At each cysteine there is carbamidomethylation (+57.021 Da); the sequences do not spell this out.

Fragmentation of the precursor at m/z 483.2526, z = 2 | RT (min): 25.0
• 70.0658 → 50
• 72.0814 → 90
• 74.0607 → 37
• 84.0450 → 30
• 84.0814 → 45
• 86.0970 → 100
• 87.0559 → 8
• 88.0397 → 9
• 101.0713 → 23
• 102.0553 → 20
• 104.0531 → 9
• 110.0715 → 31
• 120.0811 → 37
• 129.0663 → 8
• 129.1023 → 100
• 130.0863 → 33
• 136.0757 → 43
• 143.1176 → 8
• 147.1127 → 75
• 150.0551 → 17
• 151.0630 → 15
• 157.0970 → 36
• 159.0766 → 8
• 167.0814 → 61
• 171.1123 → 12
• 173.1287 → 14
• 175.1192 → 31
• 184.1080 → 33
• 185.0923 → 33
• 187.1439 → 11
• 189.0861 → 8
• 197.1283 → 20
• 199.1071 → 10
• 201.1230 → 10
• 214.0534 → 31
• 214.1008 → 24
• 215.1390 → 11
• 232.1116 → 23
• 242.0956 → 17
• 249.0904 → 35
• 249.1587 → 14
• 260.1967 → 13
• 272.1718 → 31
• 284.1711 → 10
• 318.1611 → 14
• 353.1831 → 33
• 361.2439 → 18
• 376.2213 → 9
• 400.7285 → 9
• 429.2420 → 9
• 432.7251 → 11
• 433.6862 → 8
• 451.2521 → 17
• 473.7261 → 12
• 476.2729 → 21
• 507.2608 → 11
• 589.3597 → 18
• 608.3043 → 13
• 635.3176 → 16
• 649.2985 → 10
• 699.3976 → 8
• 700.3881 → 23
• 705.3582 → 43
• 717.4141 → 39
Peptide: TM[Oxidation]QIDTLK (prob. 99%)
Modified residues: oxidation on M2 | Chemical formula: C40H72N10O15S | Theoretical neutral mass: 964.4899 Da | Explained intensity: 43% | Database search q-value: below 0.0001 | Precursor neutral mass: 964.491 Da
Interpreted peaks: 74.06 (a1) | 84.05 (immonium Q-NH3) | 84.08 (immonium K-NH3) | 86.10 (immonium L/I) | 88.04 (immonium D) | 101.07 (immonium Q) | 104.05 (immonium M) | 129.10 (y1-H2O) | 130.09 (y1-NH3) | 147.11 (y1) | 185.09 (b2-CH4SO) | 249.09 (b2) | 260.20 (y2) | 361.24 (y3) | 400.73 (y7-CH4SO²⁺) | 432.73 (y7²⁺) | 451.25 (p-CH4SO²⁺) | 476.27 (y4) | 589.36 (y5) | 699.40 (y6-H2O) | 700.39 (y6-NH3) | 717.41 (y6)

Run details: Sample species: Nasonia vitripennis. Enzyme: trypsin. Measured on Q Exactive HF.